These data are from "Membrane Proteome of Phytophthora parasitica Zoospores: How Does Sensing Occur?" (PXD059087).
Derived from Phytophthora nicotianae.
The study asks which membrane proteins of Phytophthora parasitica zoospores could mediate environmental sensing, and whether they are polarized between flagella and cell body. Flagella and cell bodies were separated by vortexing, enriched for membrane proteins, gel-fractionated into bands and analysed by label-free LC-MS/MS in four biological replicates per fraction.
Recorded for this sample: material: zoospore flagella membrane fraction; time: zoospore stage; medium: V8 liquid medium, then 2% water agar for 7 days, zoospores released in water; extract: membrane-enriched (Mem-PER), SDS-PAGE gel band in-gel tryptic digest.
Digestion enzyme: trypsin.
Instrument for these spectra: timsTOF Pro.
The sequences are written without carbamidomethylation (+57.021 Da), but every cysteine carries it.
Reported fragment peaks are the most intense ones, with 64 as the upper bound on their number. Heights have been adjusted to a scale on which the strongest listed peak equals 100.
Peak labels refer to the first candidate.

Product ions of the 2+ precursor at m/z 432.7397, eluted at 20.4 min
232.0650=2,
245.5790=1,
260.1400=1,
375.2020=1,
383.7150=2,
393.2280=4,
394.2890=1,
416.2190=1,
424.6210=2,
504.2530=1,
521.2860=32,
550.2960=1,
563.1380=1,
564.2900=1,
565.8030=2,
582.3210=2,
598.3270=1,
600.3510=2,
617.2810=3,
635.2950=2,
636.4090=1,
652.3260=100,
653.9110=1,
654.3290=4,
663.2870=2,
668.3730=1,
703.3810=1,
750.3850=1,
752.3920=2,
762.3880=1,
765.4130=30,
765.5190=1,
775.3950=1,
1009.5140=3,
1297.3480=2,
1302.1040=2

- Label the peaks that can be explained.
  393.2280 -> y3 +AFR, 521.2860 -> y4 +Q, 652.3260 -> y5 +M, 765.4130 -> y6 +L, 504.2530 -> y4-17, 635.2950 -> y5-17

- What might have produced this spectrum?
  VLMQAFR
Certainty: 0.98

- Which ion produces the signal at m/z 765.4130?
  That peak, m/z 765.4130, is y6: the last 6 residues (LMQAFR), charge 1+.

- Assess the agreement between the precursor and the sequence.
  Theory gives m/z 432.7416; the error is then -4.5 ppm.